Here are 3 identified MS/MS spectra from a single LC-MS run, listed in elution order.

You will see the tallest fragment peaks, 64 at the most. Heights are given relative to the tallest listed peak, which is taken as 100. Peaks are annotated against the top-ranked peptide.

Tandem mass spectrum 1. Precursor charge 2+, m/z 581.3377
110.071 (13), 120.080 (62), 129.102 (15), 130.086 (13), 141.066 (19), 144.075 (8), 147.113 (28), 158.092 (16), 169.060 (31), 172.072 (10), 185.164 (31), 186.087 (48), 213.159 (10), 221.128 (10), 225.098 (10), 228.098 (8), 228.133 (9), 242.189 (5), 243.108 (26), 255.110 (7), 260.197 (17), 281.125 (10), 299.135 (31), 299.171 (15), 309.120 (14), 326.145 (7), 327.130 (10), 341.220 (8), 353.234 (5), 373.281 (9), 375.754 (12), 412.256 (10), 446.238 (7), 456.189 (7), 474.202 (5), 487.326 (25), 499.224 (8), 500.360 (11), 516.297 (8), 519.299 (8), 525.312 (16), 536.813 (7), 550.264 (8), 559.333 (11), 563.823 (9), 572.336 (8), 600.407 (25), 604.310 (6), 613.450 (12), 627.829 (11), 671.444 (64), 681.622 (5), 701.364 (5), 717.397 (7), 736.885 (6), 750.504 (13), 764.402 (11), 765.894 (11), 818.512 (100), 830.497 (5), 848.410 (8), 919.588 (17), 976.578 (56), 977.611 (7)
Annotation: {"147.113": "y1", "260.197": "y2", "373.281": "y3", "487.326": "y4", "600.407": "y5", "671.444": "y6", "818.512": "y7", "976.578": "y9", "186.087": "b2", "243.108": "b3", "129.102": "y1-H2O", "130.086": "y1-NH3", "536.813": "y10-H2O(2+)", "169.060": "b2-NH3", "225.098": "b3-H2O", "326.145": "b4-H2O", "327.130": "b4-NH3", "474.202": "b5-NH3", "158.092": "a2", "144.075": "int NG-CO", "172.072": "int NG", "228.133": "int LN", "299.171": "int ALN", "341.220": "int LNL", "412.256": "int ALNL", "446.238": "int FALN", "120.080": "F immonium"}
Peptide: ANGTFALNLLK [very strong]

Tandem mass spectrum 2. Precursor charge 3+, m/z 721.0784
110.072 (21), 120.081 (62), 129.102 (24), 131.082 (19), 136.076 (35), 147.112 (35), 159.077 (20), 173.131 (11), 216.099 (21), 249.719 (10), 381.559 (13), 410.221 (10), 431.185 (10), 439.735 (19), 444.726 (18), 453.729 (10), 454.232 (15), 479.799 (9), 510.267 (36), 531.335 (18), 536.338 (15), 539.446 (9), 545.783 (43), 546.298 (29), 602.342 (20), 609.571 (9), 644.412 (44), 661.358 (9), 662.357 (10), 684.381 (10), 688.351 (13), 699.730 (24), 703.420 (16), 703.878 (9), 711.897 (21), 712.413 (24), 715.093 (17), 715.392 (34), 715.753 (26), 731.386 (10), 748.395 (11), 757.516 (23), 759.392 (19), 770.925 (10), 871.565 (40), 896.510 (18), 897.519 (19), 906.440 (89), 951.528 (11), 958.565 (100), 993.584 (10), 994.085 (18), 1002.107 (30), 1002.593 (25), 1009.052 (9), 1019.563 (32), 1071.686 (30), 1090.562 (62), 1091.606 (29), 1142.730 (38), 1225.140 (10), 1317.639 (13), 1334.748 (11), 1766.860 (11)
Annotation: {"147.112": "y1", "531.335": "y4", "644.412": "y5", "958.565": "y8", "536.338": "y9(2+)", "159.077": "b2", "216.099": "b3", "906.440": "b10", "453.729": "b10(2+)", "510.267": "b11(2+)", "1090.562": "b12", "545.783": "b12(2+)", "129.102": "y1-H2O", "444.726": "b10-H2O(2+)", "131.082": "a2", "715.392": "parent-NH3(3+)", "120.081": "F immonium"}
Peptide: SAGAGRTGTFIALSNILERVK [strong]

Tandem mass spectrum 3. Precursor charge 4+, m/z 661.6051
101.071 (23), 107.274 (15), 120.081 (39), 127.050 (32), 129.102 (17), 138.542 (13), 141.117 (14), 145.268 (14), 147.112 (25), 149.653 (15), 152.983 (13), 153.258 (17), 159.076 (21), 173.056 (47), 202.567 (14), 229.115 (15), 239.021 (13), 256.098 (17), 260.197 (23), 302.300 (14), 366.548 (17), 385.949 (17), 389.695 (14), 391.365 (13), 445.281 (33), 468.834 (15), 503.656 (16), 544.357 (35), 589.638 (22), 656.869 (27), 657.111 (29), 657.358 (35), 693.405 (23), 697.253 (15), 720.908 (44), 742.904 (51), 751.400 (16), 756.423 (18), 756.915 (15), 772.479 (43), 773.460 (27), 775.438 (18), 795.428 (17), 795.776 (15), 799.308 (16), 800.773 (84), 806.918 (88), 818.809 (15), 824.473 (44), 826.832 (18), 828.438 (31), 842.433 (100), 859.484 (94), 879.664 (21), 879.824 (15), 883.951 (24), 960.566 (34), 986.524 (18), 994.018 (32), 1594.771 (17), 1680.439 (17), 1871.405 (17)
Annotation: {"147.112": "y1", "260.197": "y2", "445.281": "y4", "859.484": "y8", "800.773": "y22(3+)", "173.056": "b2", "806.918": "b15(2+)", "842.433": "b16(2+)", "129.102": "y1-H2O", "883.951": "b17-H2O(2+)", "101.071": "Q immonium"}
Peptide: GDAGEM[Oxidation]VRQARILAQATSDLVNAIK [strong]

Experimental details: This one is from Homo sapiens. The data were collected using HCD fragmentation.